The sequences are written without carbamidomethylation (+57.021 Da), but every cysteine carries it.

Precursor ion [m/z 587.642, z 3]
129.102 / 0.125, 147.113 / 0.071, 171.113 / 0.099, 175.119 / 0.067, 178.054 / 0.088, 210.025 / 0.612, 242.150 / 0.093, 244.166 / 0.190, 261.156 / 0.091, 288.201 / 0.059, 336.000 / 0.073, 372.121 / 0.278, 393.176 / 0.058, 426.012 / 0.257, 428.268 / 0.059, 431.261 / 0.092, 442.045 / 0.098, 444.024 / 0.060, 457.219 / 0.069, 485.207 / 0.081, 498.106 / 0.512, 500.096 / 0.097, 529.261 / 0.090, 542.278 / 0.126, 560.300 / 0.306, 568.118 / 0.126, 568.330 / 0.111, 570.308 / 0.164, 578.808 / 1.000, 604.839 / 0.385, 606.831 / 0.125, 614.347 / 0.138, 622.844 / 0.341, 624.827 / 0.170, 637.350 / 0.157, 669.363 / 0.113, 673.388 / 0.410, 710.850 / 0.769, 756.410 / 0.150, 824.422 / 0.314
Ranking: {"LGAVM[Oxidation]ESSDLKELQPK": "very high, 99%"}
PTMs: oxidation on M5
Formula: C75H129N19O27S
Share of listed intensity explained: 23%
Protein match: RCK N-terminal domain-containing protein (CHLRE_04g220200v5, A0A2K3DU70)
Protein positions: 821-836
Organism: Chlamydomonas reinhardtii
Stretches of unproven order: M5-D9, L10-K11, E12-Q14
Matched peaks: y1 +K (147.113), y2 +P (244.166), y5 +ELQ (614.347), y7(2+) +LK (428.268), y12(2+) (710.850), y15(2+) +GAV (824.422), b2 +LG (171.113), b3 +A (242.150), y1-H2O (129.102)

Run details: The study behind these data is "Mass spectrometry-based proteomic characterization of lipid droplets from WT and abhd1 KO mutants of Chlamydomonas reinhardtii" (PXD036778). The biological source of the sample is Chlamydomonas reinhardtii. Sample conditions: material: isolated lipid droplets; treatment: nitrogen starvation; genotype: wild type. The protein sample was treated with trypsin for digestion. The instrument was Q Exactive HF.